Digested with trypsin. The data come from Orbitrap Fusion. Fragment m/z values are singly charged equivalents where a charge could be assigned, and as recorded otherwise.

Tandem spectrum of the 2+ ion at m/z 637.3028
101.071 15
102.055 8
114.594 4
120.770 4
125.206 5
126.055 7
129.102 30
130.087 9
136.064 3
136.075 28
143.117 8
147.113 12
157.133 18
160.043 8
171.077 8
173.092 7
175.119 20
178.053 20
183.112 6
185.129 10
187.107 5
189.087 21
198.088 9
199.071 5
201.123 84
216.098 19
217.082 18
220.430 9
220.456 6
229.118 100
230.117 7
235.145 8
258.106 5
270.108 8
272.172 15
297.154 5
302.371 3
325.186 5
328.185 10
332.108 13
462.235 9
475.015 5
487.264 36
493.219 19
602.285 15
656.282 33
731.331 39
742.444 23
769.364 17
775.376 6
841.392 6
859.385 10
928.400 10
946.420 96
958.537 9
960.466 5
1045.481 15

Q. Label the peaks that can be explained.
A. 101.071 (imm(Q)), 102.055 (imm(E)), 175.119 (y1), 187.107 (VS internal), 198.088 (SQ-H2O internal), 201.123 (a2), 216.098 (SQ internal), 229.118 (b2), 258.106 (QE internal), 272.172 (y2), 328.185 (b3), 487.264 (y5), 602.285 (y6), 731.331 (y7), 841.392 (y8-H2O), 859.385 (y8), 928.400 (y9-H2O), 946.420 (y9), 1045.481 (y10)

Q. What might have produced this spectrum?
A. DLVSQEDGSAPR
Reliability: 0.99

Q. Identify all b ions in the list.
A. b2 and b3.